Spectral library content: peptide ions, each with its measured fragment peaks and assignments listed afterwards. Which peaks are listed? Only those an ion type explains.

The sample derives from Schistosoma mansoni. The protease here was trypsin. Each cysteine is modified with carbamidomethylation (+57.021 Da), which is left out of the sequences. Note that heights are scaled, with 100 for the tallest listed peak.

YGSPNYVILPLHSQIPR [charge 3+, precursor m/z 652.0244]
136.076 39 imm. Y
175.119 8 y1
183.150 7 int LP-CO
211.144 5 int LP
212.103 15 int PN
221.092 10 b2
235.145 4 int YV-CO
263.139 5 int YV
272.172 4 y2
375.166 12 int PNY
377.183 5 int NYV
474.236 7 int PNYV
600.346 24 y5
737.404 16 y6
850.486 6 y7
947.541 100 y8
1060.625 28 y9
1173.714 22 y10
Confidence: confident, 99%

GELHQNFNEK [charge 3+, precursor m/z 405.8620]
84.081 77 imm. K-NH3
86.097 95 imm. L/I
102.055 45 imm. E
110.071 100 imm. H
120.081 59 imm. F
129.102 63 y1-H2O
130.086 26 y1-NH3
147.113 29 y1
159.076 53 a2
187.071 17 b2
258.144 24 y2-H2O
373.173 10 y3-NH3
379.207 11 int LHQ
390.198 16 y3
762.341 14 y6-NH3
779.368 10 y6
916.424 30 y7
Confidence: confident, 99%

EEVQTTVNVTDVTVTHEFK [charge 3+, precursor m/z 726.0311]
173.129 13 int TV-CO
183.113 6 int TV-H2O
186.124 15 int VN-CO
201.123 11 int TV
214.119 15 int VN
228.134 14 int VQ
231.098 28 a2
241.082 22 b2-H2O
259.092 36 b2
267.109 5 int HE
294.182 8 y2
315.166 9 int TVN
340.151 9 b3-H2O
357.177 5 int EVQ
368.157 6 int THE
405.213 5 y3-H2O
560.284 16 y4
661.330 39 y5
760.399 21 y6
861.447 52 y7
883.416 7 b8-H2O
960.516 28 y8
1075.542 43 y9
1158.577 8 y10-H2O
1176.590 100 y10
1275.655 19 y11
1389.702 28 y12
1488.767 6 y13
1589.817 5 y14
Confidence: confident, 99%

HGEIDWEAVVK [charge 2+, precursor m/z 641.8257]
102.056 14 imm. E
110.072 100 imm. H
129.103 28 y1-H2O
130.086 20 y1-NH3
147.113 38 y1
159.092 16 imm. W
167.093 4 a2
195.088 29 b2
246.181 25 y2
306.119 13 b3-H2O
316.129 5 int WE
324.131 9 b3
345.249 5 y3
387.166 5 int WEA
409.220 4 a4
416.287 6 y4
437.216 7 b4
552.242 29 b5
731.405 4 y6
738.320 21 b6
867.363 45 b7
920.391 8 b8-H2O
938.401 80 b8
1009.474 6 a9
1037.466 32 b9
1088.562 4 y9
1145.582 24 y10
Confidence: confident, 99%